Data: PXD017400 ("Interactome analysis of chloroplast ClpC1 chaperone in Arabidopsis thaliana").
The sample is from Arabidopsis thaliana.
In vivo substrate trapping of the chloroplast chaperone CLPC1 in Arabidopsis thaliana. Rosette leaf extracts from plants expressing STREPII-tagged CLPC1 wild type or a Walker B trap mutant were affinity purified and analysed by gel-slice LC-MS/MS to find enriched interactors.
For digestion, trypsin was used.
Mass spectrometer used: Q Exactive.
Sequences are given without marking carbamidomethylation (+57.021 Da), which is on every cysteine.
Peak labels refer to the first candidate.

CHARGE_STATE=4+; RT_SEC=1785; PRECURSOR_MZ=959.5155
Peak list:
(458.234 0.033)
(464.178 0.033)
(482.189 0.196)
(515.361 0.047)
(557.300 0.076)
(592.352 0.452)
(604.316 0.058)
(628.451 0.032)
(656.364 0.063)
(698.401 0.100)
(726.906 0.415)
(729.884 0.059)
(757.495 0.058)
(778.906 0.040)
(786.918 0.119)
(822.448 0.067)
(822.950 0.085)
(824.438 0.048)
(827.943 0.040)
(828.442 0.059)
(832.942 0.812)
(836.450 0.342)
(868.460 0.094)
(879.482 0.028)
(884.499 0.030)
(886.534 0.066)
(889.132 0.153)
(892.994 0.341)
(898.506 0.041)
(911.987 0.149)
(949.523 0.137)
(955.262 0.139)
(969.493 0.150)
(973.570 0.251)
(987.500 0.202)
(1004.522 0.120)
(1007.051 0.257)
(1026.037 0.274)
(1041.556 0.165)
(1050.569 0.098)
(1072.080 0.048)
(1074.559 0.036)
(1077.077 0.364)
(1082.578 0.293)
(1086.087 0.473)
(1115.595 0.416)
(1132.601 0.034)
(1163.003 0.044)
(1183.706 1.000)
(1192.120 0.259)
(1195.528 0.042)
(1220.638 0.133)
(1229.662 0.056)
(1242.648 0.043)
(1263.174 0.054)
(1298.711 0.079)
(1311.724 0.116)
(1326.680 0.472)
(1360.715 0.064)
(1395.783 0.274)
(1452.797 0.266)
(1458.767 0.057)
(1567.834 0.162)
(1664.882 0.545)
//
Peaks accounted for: 482.19: PDGPD internal, 515.36: y4, 592.35: y10^2+, 604.32: b6, 628.45: y5, 656.36: b13^2+, 698.40: y12^2+, 726.91: y13^2+, 729.88: b14^2+, 757.50: y6, 786.92: b15^2+, 824.44: y15-NH3^2+, 827.94: b16-NH3^2+, 828.44: b16-NH3^2+ iso1, 832.94: y15^2+, 836.45: b16^2+, 868.46: y16^2+, 886.53: y7, 892.99: b17^2+, 911.99: y17^2+, 949.52: b18^2+, 955.26: precursor-NH3^4+, 969.49: y18^2+, 973.57: y8, 987.50: b10, 1007.05: b19^2+, 1026.04: y19^2+, 1041.56: b20-H2O^2+, 1050.57: b20^2+, 1077.08: b21-H2O^2+, 1082.58: y20^2+, 1086.09: b21^2+, 1115.60: b11, 1183.71: y10, 1192.12: b23^2+, 1220.64: b24^2+, 1298.71: y11, 1311.72: b13, 1326.68: b26^2+, 1360.72: y25^2+, 1395.78: y12, 1452.80: y13, 1458.77: b14, 1567.83: y14, 1664.88: y15
Sequences that fit:
- IGYGGRPQSAKPVFNVILDSAPDGPDPLSEELKLVR (0.99)
Mods: none
Chemical formula: C172H276N46O53
Calculated mass: 3834.0316 Da
Error: +0.3 ppm
Backbone bonds with an ion: 22 of 35